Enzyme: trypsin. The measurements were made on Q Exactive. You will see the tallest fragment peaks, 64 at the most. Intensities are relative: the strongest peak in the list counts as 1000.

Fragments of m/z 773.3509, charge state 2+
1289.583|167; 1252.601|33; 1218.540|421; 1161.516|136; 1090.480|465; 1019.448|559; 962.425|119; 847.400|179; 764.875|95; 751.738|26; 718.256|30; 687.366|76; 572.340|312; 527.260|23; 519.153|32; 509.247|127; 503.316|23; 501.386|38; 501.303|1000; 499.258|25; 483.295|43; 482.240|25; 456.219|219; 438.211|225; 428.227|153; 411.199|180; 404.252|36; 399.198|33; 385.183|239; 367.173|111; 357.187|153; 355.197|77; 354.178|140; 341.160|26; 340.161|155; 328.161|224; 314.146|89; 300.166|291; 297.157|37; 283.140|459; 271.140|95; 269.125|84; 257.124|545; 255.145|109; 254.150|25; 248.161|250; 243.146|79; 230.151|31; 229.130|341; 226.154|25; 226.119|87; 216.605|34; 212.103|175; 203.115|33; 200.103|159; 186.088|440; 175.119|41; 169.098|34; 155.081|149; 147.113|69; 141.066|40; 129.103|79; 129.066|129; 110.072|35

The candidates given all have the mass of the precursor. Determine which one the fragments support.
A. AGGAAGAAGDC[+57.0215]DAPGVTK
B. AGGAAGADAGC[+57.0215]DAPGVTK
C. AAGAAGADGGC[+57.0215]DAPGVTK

Option A, AGGAAGAAGDC[+57.0215]DAPGVTK. Matched b and y fragment ions: 20 for A, 17 for B and 10 for C.

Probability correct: 0.99
Ions assigned: 129.066 (b2) | 129.103 (y1-18) | 147.113 (y1) | 155.081 (internal-PG) | 169.098 (internal-AP) | 186.088 (b3) | 200.103 (internal-GAA) | 226.119 (internal-APG) | 229.130 (a4) | 230.151 (y2-18) | 248.161 (y2) | 254.150 (internal-PGV) | 257.124 (b4) | 271.140 (internal-AAGA) | 300.166 (a5) | 328.161 (b5) | 355.197 (internal-PGVT) | 357.187 (a6) | 367.173 (b6-18) | 385.183 (b6) | 404.252 (y4) | 428.227 (a7) | 438.211 (b7-18) | 456.219 (b7) | 483.295 (y5-18) | 501.303 (y5) | 509.247 (b8-18) | 527.260 (b8) | 572.340 (y6) | 687.366 (y7) | 847.400 (y8) | 962.425 (y9) | 1019.448 (y10) | 1090.480 (y11) | 1161.516 (y12) | 1218.540 (y13) | 1289.583 (y14)